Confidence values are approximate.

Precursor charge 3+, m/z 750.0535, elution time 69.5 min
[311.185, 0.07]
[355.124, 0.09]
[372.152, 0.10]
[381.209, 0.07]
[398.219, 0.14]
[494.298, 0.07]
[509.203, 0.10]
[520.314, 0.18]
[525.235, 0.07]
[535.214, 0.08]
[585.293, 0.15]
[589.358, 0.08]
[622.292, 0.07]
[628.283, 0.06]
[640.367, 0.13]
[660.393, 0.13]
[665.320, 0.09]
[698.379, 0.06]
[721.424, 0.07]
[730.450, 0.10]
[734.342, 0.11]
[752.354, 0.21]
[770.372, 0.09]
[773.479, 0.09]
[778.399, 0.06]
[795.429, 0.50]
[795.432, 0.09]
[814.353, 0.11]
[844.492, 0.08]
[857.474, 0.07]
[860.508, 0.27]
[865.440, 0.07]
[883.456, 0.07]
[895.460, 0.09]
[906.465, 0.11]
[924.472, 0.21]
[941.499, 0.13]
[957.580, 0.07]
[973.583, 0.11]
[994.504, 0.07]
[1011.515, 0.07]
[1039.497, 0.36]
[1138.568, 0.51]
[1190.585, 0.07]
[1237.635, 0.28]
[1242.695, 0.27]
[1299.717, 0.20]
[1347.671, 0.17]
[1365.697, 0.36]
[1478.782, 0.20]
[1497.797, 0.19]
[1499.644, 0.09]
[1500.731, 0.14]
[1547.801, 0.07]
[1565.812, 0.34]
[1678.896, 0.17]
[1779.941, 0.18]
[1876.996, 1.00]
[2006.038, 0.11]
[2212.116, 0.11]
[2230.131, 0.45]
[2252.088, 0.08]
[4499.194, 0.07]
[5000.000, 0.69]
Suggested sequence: QNEPTLSIQVVDEPLHC[+57.0215]LR (0.65); else QNEPTLSLQVVDEPLHC[+57.0215]LR (0.35)
The sequence fits with Ile and with Leu.
Ions assigned (top candidate): 355.12 (b3-NH3) | 372.15 (b3) | 398.22 (y6++) | 585.29 (y4) | 640.37 (internal PTLSIQ) | 665.32 (b6-H2O) | 698.38 (y5) | 752.35 (b7-H2O) | 770.37 (b7) | 778.40 (y6-NH3) | 795.43 (y6) | 865.44 (b8-H2O) | 883.46 (b8) | 906.47 (y7-H2O) | 924.47 (y7) | 1011.52 (b9) | 1039.50 (y8) | 1138.57 (y9) | 1237.64 (y10) | 1365.70 (y11) | 1478.78 (y12) | 1547.80 (y13-H2O) | 1565.81 (y13) | 1678.90 (y14) | 1779.94 (y15) | 1877.00 (y16) | 2006.04 (y17)

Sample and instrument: Source organism: Adineta vaga. Recorded for this sample: material: whole animal soluble protein extract. Peptides were generated by digestion with trypsin. Analysis was carried out on timsTOF Pro.